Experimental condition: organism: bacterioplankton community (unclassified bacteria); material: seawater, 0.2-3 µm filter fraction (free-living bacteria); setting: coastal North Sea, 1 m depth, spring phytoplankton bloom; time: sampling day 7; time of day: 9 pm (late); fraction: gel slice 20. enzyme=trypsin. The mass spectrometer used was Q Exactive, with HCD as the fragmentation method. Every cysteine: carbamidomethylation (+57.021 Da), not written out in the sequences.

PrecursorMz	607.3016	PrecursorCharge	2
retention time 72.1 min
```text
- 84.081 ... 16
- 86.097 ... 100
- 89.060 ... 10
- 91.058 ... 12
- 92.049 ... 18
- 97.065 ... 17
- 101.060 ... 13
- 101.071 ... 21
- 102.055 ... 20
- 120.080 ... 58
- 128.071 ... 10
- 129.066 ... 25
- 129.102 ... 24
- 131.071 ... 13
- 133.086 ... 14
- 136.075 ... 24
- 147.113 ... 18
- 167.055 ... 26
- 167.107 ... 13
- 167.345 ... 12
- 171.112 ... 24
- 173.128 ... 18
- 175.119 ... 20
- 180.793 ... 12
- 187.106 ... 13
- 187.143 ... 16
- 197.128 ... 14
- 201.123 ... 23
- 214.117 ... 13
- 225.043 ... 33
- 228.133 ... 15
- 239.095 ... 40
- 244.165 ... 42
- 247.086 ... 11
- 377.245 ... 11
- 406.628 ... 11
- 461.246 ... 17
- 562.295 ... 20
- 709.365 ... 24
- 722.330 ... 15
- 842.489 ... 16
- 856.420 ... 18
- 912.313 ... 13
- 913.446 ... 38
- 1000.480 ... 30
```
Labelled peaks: 175.119 y1 +R, 461.246 y5, 562.295 y6 +T, 709.365 y7 +F, 856.420 y8 +F, 913.446 y9 +G, 1000.480 y10 +S, 214.117 b3 +GGV, 120.080 immonium F
ID: GGVSGFFTGTGAR
Match probability: 99%
Mods: none; Molecular formula: C53H80N16O17; Monoisotopic mass: 1212.5887 Da; Precursor error: -0.1 ppm; Intensity explained: 24%; Bond coverage: 7 of 12; Neutral mass: 1212.589 Da